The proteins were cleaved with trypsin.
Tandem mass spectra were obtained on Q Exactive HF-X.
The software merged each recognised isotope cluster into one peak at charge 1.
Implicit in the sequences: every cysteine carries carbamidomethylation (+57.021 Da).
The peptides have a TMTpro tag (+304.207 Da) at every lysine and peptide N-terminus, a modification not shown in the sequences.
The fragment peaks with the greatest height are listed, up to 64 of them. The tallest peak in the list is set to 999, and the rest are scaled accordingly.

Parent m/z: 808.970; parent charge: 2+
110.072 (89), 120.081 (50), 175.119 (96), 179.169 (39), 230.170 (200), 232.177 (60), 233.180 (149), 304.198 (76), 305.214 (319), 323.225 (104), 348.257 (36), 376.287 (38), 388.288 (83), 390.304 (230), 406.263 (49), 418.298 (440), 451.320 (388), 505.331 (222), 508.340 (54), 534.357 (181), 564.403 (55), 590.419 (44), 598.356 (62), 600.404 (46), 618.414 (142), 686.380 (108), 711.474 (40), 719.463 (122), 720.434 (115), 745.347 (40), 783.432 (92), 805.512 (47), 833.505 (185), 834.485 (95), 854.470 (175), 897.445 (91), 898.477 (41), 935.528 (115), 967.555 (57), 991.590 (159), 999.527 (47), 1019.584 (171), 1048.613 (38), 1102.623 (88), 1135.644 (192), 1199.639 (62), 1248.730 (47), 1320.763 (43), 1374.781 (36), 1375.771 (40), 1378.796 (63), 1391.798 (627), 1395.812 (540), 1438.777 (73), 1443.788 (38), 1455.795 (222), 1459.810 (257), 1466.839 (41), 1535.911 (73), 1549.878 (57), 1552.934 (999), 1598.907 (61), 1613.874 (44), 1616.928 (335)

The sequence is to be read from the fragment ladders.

Precursor m/z 808.970, charge 2+, neutral mass 1615.925 Da.

The y series is read from the C-terminus and starts from water plus a proton (19.018):
y1 451.320: +432.302 = K(+304.21)
y2 598.356: +147.036 = M(+15.99)
y4 898.477: +300.121 = a gap that could be H + Y, or N + W
y5 999.527: +101.050 = T
y7 1199.639: +200.112 = a gap that could be L/I + S, or T + V
The whole peptide (MH+) lies 417.29 above the last y ion, matching L/I with the terminal +304.21

b series, read from the N-terminus, starting from a proton (1.007):
b1 418.298: +417.291 = L/I with the terminal +304.21
b2 505.331: +87.033 = S
b3 618.414: +113.083 = L/I
b4 719.463: +101.049 = T
b5 833.505: +114.042 = N
b6 1019.584: +186.079 = W
Step from the last b ion to MH+ less water: 579.34 = a gap that could be K(+304.21) + M(+15.99)

matched_peptide = ISLTNWM(ox)K; calculated_mass = 1615.925 Da. Note that the steps do not separate L from I.

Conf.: 99%
Fragment ions:
y1 451.320
y2 598.356
y4 898.477
y5 999.527
y7 1199.639
b1 418.298
b2 505.331
b3 618.414
b4 719.463
b5 833.505
b6 1019.584
y2-CH4SO 534.357
y3-CH4SO 720.434
y4-CH4SO 834.485
y5-CH4SO 935.528
y6-CH4SO 1048.613
y7-CH4SO 1135.644
b3-H2O 600.404
b7-CH4SO 1102.623
a1 390.304
a3 590.419
a5 805.512
a6 991.590
prec 1616.928
tag ion 305.214